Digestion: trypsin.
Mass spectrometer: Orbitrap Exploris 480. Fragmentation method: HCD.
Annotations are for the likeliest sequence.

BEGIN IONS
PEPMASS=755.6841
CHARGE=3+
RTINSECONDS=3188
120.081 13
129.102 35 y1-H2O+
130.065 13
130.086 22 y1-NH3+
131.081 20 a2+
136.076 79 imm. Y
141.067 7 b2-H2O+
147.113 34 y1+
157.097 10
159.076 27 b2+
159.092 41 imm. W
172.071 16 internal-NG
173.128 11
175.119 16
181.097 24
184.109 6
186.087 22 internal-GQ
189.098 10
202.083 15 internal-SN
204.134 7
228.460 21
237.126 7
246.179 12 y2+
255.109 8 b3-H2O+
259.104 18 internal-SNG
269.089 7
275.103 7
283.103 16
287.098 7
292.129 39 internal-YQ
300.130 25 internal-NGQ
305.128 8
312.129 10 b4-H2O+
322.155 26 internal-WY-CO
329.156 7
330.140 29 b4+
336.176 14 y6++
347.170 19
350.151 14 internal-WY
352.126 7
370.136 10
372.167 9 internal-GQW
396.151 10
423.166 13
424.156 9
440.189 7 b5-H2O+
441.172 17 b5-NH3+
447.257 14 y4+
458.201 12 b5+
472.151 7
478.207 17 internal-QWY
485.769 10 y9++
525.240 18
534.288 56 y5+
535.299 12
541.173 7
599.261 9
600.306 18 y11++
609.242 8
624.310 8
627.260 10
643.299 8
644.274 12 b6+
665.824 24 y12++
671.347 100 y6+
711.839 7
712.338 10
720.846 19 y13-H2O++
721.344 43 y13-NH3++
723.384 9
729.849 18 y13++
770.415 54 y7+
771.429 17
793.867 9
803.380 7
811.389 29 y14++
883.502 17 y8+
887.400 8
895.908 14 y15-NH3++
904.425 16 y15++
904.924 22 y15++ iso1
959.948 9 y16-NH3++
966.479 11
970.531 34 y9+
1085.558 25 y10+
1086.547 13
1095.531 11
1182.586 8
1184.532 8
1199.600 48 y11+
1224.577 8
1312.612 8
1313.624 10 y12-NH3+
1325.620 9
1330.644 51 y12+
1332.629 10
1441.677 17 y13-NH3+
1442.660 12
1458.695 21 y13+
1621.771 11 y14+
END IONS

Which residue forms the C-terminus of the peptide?
K (lysine).

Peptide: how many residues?
It contains 20 residues.

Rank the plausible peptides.
  ASNGQWYQMNDSLVHSSNVK (prob. 0.99)

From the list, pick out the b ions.
b2, b4, b5 and b6.